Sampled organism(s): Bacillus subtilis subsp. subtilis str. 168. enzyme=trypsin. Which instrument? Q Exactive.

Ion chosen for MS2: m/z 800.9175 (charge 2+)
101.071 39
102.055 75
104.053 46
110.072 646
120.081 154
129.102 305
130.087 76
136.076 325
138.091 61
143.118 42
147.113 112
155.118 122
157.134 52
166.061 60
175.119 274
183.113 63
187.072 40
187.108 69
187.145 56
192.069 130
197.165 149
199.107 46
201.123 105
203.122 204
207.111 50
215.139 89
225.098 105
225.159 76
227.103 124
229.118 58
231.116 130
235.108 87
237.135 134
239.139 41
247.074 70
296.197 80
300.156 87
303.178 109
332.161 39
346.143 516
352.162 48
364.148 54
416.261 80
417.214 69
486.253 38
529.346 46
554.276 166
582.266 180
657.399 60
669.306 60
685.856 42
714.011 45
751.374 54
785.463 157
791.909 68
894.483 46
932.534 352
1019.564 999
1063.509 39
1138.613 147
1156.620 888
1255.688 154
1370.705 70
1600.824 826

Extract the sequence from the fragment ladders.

Charge 2+ and m/z 800.9175 put the neutral mass of the precursor at 1599.820 Da.

y ladder as read from the C-terminus, with water plus a proton (19.018) as the base:
y1 175.119: +156.101 = R
y2 303.178: +128.059 = Q
y3 416.261: +113.083 = L/I
y4 529.346: +113.085 = L/I
y5 657.399: +128.053 = Q
y6 785.463: +128.064 = Q
y7 932.534: +147.071 = F
y8 1019.564: +87.030 = S
y9 1156.620: +137.056 = H
y10 1255.688: +99.068 = V
y11 1370.705: +115.017 = D
Whole peptide (MH+) minus the last y ion: 230.12 = a gap (could be M + V, in either order)

b ions: N-terminus first, starting mass one proton (1.007):
b2 231.116: +230.109 = a gap (could be E + T, or M + V, in either order)
b3 346.143: +115.027 = D
b5 582.266: +236.123 = a gap (could be H + V, in either order)
b6 669.306: +87.040 = S

Putting the steps together: <230.109>DVHSFQQLLQR. This is not a full sequence. Leu and Ile weigh the same, so both are written L.

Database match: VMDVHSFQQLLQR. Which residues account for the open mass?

- VM: calculated 230.109, observed 230.109
Total: 1599.819 Da calculated, 1599.820 Da from the precursor.

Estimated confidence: confident, 99%
Peak assignments:
y1	175.119
y2	303.178
y3	416.261
y4	529.346
y5	657.399
y6	785.463
y7	932.534
y8	1019.564
y9	1156.620
y10	1255.688
y11	1370.705
y11++	685.856
y12++	751.374
b2	231.116
b3	346.143
b5	582.266
b6	669.306
y9-H2O	1138.613
a2	203.122
a5	554.276
precursor-H2O++	791.909
precursor	1600.824
internal SF-CO	207.111
internal HS	225.098
internal SF	235.108
internal VH	237.135
internal MD	247.074
internal DVH	352.162
immonium Q	101.071
immonium M	104.053
immonium H	110.072
immonium F	120.081